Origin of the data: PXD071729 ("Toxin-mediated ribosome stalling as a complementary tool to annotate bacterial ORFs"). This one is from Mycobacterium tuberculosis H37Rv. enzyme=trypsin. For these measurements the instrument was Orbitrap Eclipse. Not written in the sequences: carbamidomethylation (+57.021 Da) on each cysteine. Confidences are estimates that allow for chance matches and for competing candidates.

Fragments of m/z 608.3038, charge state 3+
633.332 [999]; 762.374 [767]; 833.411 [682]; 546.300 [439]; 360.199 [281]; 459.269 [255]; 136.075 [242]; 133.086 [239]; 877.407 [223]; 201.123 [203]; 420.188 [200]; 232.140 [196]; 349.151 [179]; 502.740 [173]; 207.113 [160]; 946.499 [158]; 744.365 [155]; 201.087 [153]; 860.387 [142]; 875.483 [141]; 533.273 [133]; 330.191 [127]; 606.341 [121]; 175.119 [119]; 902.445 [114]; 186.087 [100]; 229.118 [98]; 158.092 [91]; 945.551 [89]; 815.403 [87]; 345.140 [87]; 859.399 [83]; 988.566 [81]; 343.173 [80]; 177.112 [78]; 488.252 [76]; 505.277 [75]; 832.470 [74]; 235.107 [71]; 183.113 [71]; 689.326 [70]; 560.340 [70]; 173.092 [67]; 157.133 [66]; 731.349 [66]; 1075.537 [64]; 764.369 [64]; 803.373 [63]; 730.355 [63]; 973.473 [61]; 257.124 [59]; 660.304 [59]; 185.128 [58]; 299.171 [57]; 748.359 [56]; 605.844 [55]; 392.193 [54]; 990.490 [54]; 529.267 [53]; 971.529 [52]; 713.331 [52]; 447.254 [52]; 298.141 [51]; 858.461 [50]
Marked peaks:
175.119	y1
232.140	y2
360.199	y3
459.269	y4
546.300	y5
633.332	y6
762.374	y7
833.411	y8
946.499	y9
1075.537	y10
235.107	b2
349.151	b3
420.188	b4
533.273	b5
748.359	b8
877.407	b9
990.490	b10
158.092	y1-NH3
343.173	y3-NH3
744.365	y7-H2O
815.403	y8-H2O
660.304	b7-NH3
730.355	b8-H2O
859.399	b9-H2O
860.387	b9-NH3
207.113	a2
392.193	a4
505.277	a5
157.133	int(AI-CO)
173.092	int(AE-CO)
185.128	int(AI)
186.087	int(AN)
201.087	int(AE)
257.124	int(ANA)
299.171	int(NAI)
345.140	int(GSAE)
136.075	imm(Y)
Putative IDs:
- YANAIGSAELAESSVQGR, near certain
Chemical formula: C76H123N23O29
Monoisotopic mass: 1821.8857 Da
Matched intensity: 74%
Backbone bonds with an ion: 14 of 17
Measured neutral mass: 1821.890 Da